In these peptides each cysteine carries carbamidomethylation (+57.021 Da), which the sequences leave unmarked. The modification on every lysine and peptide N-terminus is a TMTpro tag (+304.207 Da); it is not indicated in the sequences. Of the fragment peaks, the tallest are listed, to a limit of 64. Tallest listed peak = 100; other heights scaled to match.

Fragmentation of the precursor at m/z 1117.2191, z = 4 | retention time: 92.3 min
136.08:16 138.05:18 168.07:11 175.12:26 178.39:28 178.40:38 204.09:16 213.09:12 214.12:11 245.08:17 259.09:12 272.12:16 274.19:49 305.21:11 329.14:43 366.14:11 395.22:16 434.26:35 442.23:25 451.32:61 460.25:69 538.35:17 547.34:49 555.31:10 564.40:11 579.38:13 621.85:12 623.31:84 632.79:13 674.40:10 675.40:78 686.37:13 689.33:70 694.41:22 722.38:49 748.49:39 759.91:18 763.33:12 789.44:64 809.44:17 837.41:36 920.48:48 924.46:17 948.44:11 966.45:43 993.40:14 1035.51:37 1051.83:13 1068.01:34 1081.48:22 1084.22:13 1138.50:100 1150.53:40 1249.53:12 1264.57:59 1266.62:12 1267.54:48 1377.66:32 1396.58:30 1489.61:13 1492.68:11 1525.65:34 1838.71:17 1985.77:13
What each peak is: 136.08 Y immonium; 175.12 y1; 214.12 int VN; 245.08 int DE; 259.09 int EE; 274.19 y2; 305.21 whole tag; 434.26 b1; 460.25 y4; 547.34 b2; 623.31 y5; 675.40 b3; 722.38 y6; 789.44 b4; 837.41 y7; 920.48 b5; 948.44 y8-H2O; 966.45 y8; 993.40 y17-H3PO4++; 1035.51 b6; 1081.48 y9; 1138.50 y10; 1150.53 b7; 1249.53 y11-H2O; 1264.57 b8; 1267.54 y11; 1377.66 b9; 1396.58 y12; 1492.68 b10; 1838.71 y16-H3PO4; 1985.77 y17-H3PO4
Rank 1: EIQNMDDNIDETYGVNVQFES[Phospho]DEEEGDEDVYGEVR [strong] / EIQNMDDNIDET[Phospho]YGVNVQFESDEEEGDEDVYGEVR [very weak]
Modified residues: phosphorylation on S21 | Elemental formula: C177[13C]7H275N44[15N]2O79PS | Monoisotopic mass: 4464.8549 Da | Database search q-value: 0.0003 | From protein: U5 small nuclear ribonucleoprotein 200 kDa helicase (SNRNP200, O75643) | Location: 187-221 | Observed mass: 4464.847 Da | Order not shown by the fragments: E11-E23, G32-E33

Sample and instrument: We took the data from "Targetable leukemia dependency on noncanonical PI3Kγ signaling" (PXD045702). Species: Homo sapiens. Recorded for this sample: extract: phosphopeptide enrichment (Fe-NTA). enzyme=trypsin. The fragmentation method was HCD, and the measurements were made on Orbitrap Fusion Lumos.